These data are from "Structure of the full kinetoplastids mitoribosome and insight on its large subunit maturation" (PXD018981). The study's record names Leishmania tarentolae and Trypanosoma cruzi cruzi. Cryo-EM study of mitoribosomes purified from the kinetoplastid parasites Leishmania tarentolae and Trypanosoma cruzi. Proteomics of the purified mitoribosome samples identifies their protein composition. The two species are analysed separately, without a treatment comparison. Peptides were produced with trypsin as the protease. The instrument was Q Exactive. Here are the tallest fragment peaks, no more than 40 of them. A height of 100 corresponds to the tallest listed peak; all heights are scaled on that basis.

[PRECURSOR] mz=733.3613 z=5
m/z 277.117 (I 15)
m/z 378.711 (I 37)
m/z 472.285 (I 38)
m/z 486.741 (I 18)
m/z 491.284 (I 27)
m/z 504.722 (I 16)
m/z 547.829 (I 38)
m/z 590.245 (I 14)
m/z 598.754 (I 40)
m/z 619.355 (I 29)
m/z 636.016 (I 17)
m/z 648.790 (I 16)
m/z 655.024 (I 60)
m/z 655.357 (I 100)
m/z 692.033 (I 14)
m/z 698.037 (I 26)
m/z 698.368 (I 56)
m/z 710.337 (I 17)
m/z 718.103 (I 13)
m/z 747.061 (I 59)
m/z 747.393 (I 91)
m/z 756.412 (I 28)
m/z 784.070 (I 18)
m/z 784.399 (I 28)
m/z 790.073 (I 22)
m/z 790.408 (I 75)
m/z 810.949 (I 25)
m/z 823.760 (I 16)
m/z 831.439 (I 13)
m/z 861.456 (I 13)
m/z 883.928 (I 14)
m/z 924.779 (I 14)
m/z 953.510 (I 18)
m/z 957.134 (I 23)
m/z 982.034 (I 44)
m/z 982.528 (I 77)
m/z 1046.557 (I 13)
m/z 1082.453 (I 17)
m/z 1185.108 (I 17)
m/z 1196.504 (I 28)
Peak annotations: y4 (472.285), y5 +F (619.355), y6 +H (756.412), y6^2 (378.711), y8^2 +PK (491.284), y9^2 +L (547.829), y14^2 (810.949), y17^2 +PST (953.510), y17^3 (636.016), y18^2 +G (982.034), y18^3 (655.024), y19^2 +E (1046.557), y19^3 (698.037), y20^3 +F (747.061), y21^3 +E (790.073), b7 (710.337), b10 +NEE (1082.453), b11 +N (1196.504), b11^2 (598.754), b11-NH3^2 (590.245), int(EF) (277.117), y18^3 isotope (655.357), y19^3 isotope (698.368), y20^3 isotope (747.393), y18^2 isotope (982.528)
Matches:
- MGPTSHVNEENVEFEGPSTPTRGDLPKHFPTVR, probability 90%
Mods: none
Elemental formula: C159H244N46O52S
Precursor mass error: +3.2 ppm
Bonds covered: 14 of 32
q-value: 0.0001
Protein: Putative heat shock protein (C3747_41g239, A0A2V2WYV3)
Neutral mass: 3661.770 Da
Stretches of unproven order: M1-V7, N8-E10, P17-T19, P20-D24, P26-K27, P30-R33